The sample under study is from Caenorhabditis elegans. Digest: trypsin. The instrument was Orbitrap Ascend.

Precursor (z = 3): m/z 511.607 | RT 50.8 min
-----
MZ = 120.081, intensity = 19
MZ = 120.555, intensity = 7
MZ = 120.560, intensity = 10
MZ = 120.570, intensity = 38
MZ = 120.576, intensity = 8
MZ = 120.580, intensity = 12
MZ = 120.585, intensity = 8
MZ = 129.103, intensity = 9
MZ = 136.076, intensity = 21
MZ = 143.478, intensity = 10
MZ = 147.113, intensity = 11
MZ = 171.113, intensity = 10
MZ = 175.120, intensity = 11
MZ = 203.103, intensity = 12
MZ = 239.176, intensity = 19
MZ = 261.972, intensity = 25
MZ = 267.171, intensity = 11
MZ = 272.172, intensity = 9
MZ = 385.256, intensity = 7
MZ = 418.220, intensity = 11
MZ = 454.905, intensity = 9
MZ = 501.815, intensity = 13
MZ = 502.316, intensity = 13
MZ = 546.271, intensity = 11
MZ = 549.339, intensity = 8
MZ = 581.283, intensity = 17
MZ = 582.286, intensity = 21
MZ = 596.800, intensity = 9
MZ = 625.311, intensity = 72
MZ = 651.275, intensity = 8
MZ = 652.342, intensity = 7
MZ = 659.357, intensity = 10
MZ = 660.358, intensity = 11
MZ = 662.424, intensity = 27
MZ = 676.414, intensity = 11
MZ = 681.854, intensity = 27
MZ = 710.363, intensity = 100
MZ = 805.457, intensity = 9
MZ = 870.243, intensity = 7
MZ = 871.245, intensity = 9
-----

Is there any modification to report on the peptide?
No reportable modification.

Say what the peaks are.
120.08: immonium F
136.08: immonium Y
171.11: b_2
175.12: y_1
272.17: y_2
385.26: y_3
454.91: y_11(3+)
596.80: y_9(2+)
625.31: y_10(2+)
676.41: y_5
681.85: y_11(2+)
710.36: y_12(2+)
805.46: y_6

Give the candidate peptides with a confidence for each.
IGIGFCHEYKLPR, very high